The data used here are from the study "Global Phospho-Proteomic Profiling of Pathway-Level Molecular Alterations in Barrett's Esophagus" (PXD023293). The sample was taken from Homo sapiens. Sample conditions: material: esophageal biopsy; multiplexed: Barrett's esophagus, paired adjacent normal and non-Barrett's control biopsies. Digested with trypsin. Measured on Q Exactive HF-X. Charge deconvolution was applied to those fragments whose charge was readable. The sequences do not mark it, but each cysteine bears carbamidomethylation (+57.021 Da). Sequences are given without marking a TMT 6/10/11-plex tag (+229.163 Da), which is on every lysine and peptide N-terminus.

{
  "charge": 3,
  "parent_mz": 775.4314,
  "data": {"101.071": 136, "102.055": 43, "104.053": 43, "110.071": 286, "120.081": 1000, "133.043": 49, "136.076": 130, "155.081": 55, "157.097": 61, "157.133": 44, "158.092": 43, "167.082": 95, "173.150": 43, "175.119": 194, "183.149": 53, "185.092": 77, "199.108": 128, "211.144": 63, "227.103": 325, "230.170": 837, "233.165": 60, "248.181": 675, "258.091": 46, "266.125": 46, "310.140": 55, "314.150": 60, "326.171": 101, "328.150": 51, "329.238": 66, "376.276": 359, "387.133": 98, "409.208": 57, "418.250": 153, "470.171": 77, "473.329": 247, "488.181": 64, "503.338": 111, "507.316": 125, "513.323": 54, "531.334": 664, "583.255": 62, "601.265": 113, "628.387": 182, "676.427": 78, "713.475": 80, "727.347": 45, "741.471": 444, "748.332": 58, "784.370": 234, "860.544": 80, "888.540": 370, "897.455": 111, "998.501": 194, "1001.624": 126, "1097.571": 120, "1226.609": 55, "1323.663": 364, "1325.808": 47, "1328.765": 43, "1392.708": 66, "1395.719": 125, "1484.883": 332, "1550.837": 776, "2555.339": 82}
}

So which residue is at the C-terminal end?
R = arginine.

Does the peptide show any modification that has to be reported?
Modifications to report: none.

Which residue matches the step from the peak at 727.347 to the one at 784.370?
The match is glycine (G): gap 57.023, residue mass 57.021.

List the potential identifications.
TSIPIFLPEVTIGAHQTDR (confident, 99%)

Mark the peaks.
Imm-F 120.081; intact tag 230.170; b3 531.334; b5 741.471; b6 888.540; y12 1323.663; int. PE 227.103; Imm-H 110.071; y7 784.370; y1 175.119; y9 998.501; b4 628.387; b2 418.250; Imm-Q 101.071; int. PE-CO 199.108; b7 1001.624; y10 1097.571; y8 897.455; a3 503.338; int. PEV 326.171; a6 860.544; a5 713.475; int. IP 211.144; y11 1226.609; b3-H2O 513.323; int. IP-CO 183.149; int. HQ 266.125; y6 727.347; Imm-E 102.055; y1-NH3 158.092

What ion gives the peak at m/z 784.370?
What appears at m/z 784.370 is y7, namely the last 7 residues (GAHQTDR), charge 1+.

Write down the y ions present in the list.
y1, y6, y7, y8, y9, y10, y11 and y12.

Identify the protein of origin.
NADH dehydrogenase [ubiquinone] 1 alpha subcomplex subunit 10, mitochondrial (NDUFA10, O95299), residues 308 to 326.